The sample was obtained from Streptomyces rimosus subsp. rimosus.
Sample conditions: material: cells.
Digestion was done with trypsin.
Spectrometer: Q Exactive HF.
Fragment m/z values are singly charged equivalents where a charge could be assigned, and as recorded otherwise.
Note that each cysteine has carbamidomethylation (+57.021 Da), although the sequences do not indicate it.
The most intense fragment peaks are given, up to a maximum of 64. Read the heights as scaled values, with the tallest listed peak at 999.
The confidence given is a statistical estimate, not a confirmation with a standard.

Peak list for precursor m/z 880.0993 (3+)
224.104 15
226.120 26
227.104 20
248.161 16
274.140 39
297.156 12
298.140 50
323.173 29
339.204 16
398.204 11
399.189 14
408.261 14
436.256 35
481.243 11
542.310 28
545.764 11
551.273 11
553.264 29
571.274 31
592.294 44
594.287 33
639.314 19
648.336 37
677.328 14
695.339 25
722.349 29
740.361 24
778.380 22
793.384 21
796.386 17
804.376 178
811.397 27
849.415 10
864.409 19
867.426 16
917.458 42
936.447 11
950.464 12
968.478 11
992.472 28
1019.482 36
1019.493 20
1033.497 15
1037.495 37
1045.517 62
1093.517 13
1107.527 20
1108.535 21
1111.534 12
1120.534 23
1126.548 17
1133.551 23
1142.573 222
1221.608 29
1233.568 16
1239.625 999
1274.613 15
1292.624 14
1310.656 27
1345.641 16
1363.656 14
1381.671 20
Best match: TATPEAPAGATTGTTAPPGALPDSEQTK - confident
Modified residues: none | Chemical formula: C111H180N30O44 | Calculated mass: 2637.2770 Da | Matched intensity: 76% | Backbone bonds with an ion: 15 of 27 | Source protein: D-alanyl-D-alanine carboxypeptidase DacF (dacF, A0ABY3Z4N3) | Protein positions: 482-509 | Organism: Streptomyces rimosus | Precursor neutral mass: 2637.276 Da | Residues whose order the peaks leave open: T1-T3, P4-A6, P7-A8, T12-G13, G19-A20, P22-D23, S24-Q26, T27-K28
Peak annotations: {"226.120": "internal PAG", "227.104": "internal PE", "248.161": "y2", "274.140": "b3", "297.156": "internal APAG", "298.140": "internal PEA", "323.173": "internal APPG", "339.204": "internal PGAL", "398.204": "internal PAGAT", "399.189": "internal ATPE", "436.256": "internal PPGAL", "553.264": "b6-H2O", "571.274": "b6", "592.294": "y5", "778.380": "b9-H2O", "796.386": "b9", "804.376": "y7", "849.415": "b10-H2O", "867.426": "b10", "917.458": "y8", "950.464": "y20(2+)", "968.478": "b11", "1045.517": "y10", "1108.535": "b13-H2O", "1126.548": "b13", "1142.573": "y11", "1221.608": "y12-H2O", "1239.625": "y12", "1310.656": "y13", "1381.671": "b16-H2O"}